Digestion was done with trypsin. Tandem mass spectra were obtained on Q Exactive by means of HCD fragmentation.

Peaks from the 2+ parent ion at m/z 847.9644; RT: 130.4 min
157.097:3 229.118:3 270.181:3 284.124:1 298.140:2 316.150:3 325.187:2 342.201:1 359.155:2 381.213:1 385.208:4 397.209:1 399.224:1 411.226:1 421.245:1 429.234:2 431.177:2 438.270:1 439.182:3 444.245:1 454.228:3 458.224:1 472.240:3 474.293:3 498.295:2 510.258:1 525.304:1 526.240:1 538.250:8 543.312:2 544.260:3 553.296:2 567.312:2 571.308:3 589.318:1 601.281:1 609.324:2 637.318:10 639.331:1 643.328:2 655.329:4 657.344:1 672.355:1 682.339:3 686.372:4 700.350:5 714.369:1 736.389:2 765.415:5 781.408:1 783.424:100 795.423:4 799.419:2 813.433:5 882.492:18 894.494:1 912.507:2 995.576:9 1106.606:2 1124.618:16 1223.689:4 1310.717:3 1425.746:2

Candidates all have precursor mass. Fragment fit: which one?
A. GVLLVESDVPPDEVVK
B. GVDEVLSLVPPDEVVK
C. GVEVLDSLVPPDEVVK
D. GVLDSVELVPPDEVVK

Answer: D
Matched b and y ion counts: 11 for A, 12 for B, 14 for C and 20 for D.

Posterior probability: 99%
Fragment assignments: [(783.424, "y7"), (882.492, "y8"), (1124.618, "y10"), (637.318, "int. PPDEVV"), (995.576, "y9"), (538.250, "int. PPDEV"), (813.433, "b8"), (765.415, "y7-H2O"), (700.350, "b7"), (1223.689, "y11"), (795.423, "b8-H2O"), (385.208, "b4"), (686.372, "y6"), (157.097, "b2"), (316.150, "int. LDS"), (472.240, "b5"), (439.182, "int. PPDE"), (229.118, "int. LD"), (682.339, "b7-H2O"), (474.293, "y4"), (1310.717, "y12"), (571.308, "b6"), (270.181, "b3"), (454.228, "b5-H2O"), (1425.746, "y13"), (553.296, "b6-H2O"), (1106.606, "b11"), (431.177, "int. DSVE"), (498.295, "y9++"), (298.140, "int. LDS-H2O"), (912.507, "b9"), (543.312, "a6"), (429.234, "int. SVEL"), (342.201, "int. VEL"), (894.494, "b9-H2O"), (589.318, "y5"), (672.355, "a7"), (444.245, "a5")]